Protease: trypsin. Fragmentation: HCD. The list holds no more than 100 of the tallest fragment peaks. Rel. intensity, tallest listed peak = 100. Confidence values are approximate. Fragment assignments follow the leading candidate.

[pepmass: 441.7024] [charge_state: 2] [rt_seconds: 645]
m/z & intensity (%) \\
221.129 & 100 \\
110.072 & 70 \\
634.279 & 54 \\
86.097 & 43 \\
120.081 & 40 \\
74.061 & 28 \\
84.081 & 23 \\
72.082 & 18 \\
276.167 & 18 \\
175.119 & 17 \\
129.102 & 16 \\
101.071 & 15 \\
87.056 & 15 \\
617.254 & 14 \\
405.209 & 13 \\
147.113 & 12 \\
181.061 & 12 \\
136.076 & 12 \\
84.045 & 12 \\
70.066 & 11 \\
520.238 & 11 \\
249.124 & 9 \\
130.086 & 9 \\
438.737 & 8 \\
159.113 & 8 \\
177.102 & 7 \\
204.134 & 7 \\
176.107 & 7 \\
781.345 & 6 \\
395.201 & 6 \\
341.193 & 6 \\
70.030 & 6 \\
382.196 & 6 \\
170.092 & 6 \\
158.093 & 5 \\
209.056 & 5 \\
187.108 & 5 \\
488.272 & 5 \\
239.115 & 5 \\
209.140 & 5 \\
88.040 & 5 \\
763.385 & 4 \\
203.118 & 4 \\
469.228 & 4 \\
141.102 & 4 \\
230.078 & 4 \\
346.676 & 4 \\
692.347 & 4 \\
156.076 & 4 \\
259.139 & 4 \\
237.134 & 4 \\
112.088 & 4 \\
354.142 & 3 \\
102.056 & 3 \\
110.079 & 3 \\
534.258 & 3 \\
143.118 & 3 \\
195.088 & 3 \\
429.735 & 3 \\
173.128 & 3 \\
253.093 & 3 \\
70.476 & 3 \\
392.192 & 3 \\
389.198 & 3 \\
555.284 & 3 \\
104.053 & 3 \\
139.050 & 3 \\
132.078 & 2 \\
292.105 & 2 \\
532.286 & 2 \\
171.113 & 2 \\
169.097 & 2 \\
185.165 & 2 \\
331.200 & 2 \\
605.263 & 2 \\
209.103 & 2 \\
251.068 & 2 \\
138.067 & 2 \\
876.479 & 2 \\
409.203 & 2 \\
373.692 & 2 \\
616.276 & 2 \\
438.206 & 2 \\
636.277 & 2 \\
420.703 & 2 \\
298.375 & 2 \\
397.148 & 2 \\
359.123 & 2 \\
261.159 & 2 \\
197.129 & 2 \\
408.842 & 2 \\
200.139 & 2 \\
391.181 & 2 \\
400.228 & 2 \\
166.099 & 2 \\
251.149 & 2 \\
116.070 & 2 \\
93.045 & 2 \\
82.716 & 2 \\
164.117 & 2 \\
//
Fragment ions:
175.119,y1 +R
276.167,y2 +T
405.209,y3 +E
520.238,y4 +D
634.279,y5 +N
781.345,y6 +F
391.181,y6++
249.124,b2 +TF
158.093,y1-NH3
259.139,y2-NH3
617.254,y5-NH3
74.061,a1
221.129,a2
84.045,Imm-E-H2O
87.056,Imm-N
88.040,Imm-D
102.056,Imm-E
112.088,Imm-R-NH3
120.081,Imm-F
Proposed sequence: TFNDETR 0.99
Theoretical neutral mass: 881.3879 Da
Intensity explained: 43%
Bond coverage: 6 of 6
Order taken from the database: none